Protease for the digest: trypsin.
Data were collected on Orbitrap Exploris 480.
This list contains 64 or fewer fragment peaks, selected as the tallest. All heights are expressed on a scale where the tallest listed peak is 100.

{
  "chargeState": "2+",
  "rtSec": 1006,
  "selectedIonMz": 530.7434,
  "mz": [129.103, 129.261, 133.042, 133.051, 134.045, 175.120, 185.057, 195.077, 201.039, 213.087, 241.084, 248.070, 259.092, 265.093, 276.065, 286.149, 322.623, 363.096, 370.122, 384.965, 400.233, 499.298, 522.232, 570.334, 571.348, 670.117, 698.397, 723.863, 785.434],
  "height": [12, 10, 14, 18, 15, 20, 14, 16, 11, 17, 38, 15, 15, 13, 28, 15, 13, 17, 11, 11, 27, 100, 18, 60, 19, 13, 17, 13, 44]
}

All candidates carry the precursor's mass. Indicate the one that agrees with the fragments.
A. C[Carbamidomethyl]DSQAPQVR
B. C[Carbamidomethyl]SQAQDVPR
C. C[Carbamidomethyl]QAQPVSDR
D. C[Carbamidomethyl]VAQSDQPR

Option A, C[Carbamidomethyl]DSQAPQVR. Totals of matched b and y ions: 7 for A, 2 for B, 1 for C and 2 for D.

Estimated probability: 99%
Fragment assignments: a1+ at 133.04 | y1+ at 175.12 | a2+ at 248.07 | b2+ at 276.07 | b3+ at 363.10 | y4+ at 499.30 | p-NH3++ at 522.23 | y5+ at 570.33 | y6+ at 698.40 | y7+ at 785.43